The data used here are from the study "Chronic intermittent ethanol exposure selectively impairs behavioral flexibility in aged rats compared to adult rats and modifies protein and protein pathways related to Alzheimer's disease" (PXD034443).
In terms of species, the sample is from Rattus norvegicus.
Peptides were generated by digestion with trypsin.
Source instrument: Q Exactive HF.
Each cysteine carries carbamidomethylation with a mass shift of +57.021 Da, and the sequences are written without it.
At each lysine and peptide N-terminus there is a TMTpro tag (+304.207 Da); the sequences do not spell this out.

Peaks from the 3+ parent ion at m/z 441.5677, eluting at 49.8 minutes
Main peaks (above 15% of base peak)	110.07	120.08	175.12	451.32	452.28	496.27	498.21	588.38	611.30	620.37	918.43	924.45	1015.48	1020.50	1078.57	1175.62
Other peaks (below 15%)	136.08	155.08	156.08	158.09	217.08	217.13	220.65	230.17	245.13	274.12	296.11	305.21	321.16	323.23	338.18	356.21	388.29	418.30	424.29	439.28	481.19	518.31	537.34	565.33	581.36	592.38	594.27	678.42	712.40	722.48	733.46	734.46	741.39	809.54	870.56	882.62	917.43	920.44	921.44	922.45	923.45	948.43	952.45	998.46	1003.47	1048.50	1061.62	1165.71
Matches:
  FPYLCYR: confident
Chemical formula: C57[13C]7H92N12[15N]2O14S; Precursor mass error: -0.1 ppm; Matched intensity: 34%; Backbone bonds with an ion: 5 of 6; Source protein: Sodium- and chloride-dependent glycine transporter 1 (Slc6a9, P28572); Location: 58-64; Organism: Rattus norvegicus; Precursor neutral mass: 1321.681 Da; Order taken from the database: P2-Y3
Peak labels: 120.08 -> imm F | 136.08 -> imm Y | 158.09 -> y1-NH3 | 175.12 -> y1 | 305.21 -> cleaved tag | 321.16 -> y2-NH3 | 338.18 -> y2 | 424.29 -> a1 | 452.28 -> b1 | 481.19 -> y3-NH3 | 498.21 -> y3 | 594.27 -> y4-NH3 | 611.30 -> y4 | 712.40 -> b3